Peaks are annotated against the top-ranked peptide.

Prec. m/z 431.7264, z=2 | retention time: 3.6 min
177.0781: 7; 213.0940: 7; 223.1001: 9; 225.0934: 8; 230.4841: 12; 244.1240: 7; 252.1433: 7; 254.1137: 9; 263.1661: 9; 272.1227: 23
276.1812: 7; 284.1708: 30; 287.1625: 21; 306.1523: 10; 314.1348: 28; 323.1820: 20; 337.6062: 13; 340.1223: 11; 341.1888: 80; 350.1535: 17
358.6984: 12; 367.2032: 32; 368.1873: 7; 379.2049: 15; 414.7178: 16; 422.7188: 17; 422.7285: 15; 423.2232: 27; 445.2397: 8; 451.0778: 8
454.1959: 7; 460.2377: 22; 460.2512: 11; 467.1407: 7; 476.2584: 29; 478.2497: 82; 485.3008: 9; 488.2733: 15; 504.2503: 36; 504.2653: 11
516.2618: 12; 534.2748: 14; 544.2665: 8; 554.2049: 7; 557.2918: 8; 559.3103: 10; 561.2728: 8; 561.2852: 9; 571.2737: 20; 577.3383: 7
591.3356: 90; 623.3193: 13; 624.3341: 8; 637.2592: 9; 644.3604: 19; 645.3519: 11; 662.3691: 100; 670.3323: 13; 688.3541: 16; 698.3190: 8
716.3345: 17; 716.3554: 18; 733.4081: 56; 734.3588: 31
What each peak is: 284.1708 is y2 | 341.1888 is y3 | 478.2497 is y4 | 591.3356 is y5 | 662.3691 is y6 | 733.4081 is y7 | 367.2032 is y7^2 | 272.1227 is b3 | 323.1820 is y3-H2O | 460.2377 is y4-H2O | 645.3519 is y6-NH3 | 358.6984 is y7-NH3^2 | 254.1137 is b3-H2O | 504.2503 is b5-H2O | 561.2728 is b6-H2O | 422.7285 is parent-H2O^2 | 379.2049 is internal ALHG
Ranked matches:
#1 EAALHGHK	99%
Modified residues: none; Molecular formula: C37H59N13O11; Matched intensity: 52%; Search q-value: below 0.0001; Source protein: Ras-related protein Rab-34 (RAB34, Q9BZG1); Location: 23-30; Precursor neutral mass: 861.438 Da

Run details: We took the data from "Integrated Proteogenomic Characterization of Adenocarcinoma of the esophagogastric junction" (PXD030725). Derived from Homo sapiens. Recorded for this sample: material: esophagogastric junction tissue. Digest: trypsin. Which instrument? autoflex.